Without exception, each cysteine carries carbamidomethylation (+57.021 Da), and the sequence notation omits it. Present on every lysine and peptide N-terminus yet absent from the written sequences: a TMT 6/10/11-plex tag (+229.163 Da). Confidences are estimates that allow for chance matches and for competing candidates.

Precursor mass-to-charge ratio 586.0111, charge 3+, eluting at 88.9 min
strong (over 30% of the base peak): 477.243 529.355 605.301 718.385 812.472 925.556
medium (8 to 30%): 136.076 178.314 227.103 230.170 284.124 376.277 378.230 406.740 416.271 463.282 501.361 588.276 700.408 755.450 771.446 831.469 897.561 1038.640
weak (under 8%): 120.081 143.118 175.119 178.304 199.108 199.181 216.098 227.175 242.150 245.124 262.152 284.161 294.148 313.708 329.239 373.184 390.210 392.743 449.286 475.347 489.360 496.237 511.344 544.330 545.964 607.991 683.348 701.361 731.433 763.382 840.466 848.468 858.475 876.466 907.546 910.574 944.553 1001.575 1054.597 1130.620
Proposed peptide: VSLPEGLLLQSQSR [99%]
Calculated mass: 1755.0093 Da | Precursor error: +1.2 ppm | Share of listed intensity explained: 75% | Bond coverage: 13 of 13 | Measured neutral mass: 1755.011 Da | Residues the ladder does not order: none
Peak annotations: [(175.119, "y1"), (199.108, "internal PE-CO"), (199.181, "internal LL-CO"), (216.098, "internal QS"), (227.103, "internal PE"), (227.175, "internal LL"), (230.170, "intact tag"), (242.150, "internal LQ"), (245.124, "y2-NH3"), (262.152, "y2"), (284.124, "internal PEG"), (294.148, "y5-H2O++"), (329.239, "b1"), (373.184, "y3-NH3"), (390.210, "y3"), (416.271, "b2"), (477.243, "y4"), (501.361, "a3"), (511.344, "b3-H2O"), (529.355, "b3"), (588.276, "y5-NH3"), (605.301, "y5"), (701.361, "y6-NH3"), (718.385, "y6"), (755.450, "b5"), (812.472, "b6"), (831.469, "y7"), (897.561, "a7"), (907.546, "b7-H2O"), (925.556, "b7"), (944.553, "y8"), (1001.575, "y9"), (1038.640, "b8"), (1130.620, "y10")]

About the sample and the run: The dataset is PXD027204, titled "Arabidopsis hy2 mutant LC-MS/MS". Sample origin: Arabidopsis thaliana. The digestion used trypsin. Acquisition details: instrument Orbitrap Fusion Lumos, fragmentation HCD.